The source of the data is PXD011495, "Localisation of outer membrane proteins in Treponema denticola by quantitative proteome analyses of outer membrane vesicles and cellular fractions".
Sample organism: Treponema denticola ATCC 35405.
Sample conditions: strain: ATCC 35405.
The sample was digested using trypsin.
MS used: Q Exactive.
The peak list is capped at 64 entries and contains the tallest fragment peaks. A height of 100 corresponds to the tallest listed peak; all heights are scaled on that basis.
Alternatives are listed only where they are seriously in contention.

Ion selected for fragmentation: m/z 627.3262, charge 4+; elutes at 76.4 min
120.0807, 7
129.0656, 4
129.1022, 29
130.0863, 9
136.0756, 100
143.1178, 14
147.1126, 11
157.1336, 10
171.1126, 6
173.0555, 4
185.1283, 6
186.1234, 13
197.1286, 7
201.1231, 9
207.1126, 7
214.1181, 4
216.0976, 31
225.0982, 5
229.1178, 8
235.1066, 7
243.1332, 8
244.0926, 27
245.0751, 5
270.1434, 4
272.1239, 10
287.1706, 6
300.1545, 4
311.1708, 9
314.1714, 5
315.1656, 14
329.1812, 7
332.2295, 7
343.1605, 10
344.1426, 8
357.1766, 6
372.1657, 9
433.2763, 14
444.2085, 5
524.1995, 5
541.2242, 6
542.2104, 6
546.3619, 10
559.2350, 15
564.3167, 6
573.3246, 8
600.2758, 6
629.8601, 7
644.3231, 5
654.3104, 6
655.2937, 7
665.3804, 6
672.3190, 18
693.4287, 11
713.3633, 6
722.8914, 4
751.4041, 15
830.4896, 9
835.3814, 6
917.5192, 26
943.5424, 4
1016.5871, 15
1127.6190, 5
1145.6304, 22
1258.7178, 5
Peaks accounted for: 147.11 = y1, 332.23 = y3, 433.28 = y4, 546.36 = y5, 693.43 = y6, 830.49 = y7, 917.52 = y8, 1016.59 = y9, 1145.63 = y10, 573.32 = y10^2, 1258.72 = y11, 629.86 = y11^2, 665.38 = y12^2, 722.89 = y13^2, 751.40 = y14^2, 216.10 = b2, 315.17 = b3, 444.21 = b4, 559.24 = b5, 672.32 = b6, 835.38 = b7, 129.10 = y1-H2O, 130.09 = y1-NH3, 1127.62 = y10-H2O, 564.32 = y10-H2O^2, 541.22 = b5-H2O, 542.21 = b5-NH3, 654.31 = b6-H2O, 655.29 = b6-NH3, 287.17 = a3, 644.32 = a6, 143.12 = AV-CO internal, 157.13 = AI-CO internal, 171.11 = AV internal, 173.06 = GD internal, 185.13 = AI internal, 186.12 = GK internal, 201.12 = VE-CO internal, 207.11 = YA-CO internal, 214.12 = NV internal, 225.10 = SH internal, 229.12 = VE internal, 235.11 = YA internal, 243.13 = IE internal, 244.09 = GDA internal, 245.08 = ED internal, 272.12 = VGD internal, 300.15 = DAI internal, 314.17 = AIE internal, 343.16 = NVE internal, 344.14 = VED internal, 357.18 = GDAI internal, 372.17 = SHF internal, 120.08 = immonium F, 136.08 = immonium Y
Candidate: TNVEDIYAVGDAIEVSHFITGKK (near certain)
Chemical formula: C112H176N28O37 | Precursor error: +0.2 ppm | Matched intensity: 92% | Bonds covered: 19 of 22 | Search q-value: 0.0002 | Protein match: Coenzyme A disulfide reductase, putative (TDE_0153, Q73RD6) | Protein positions: 272-294 | Species: Treponema denticola | Measured neutral mass: 2505.276 Da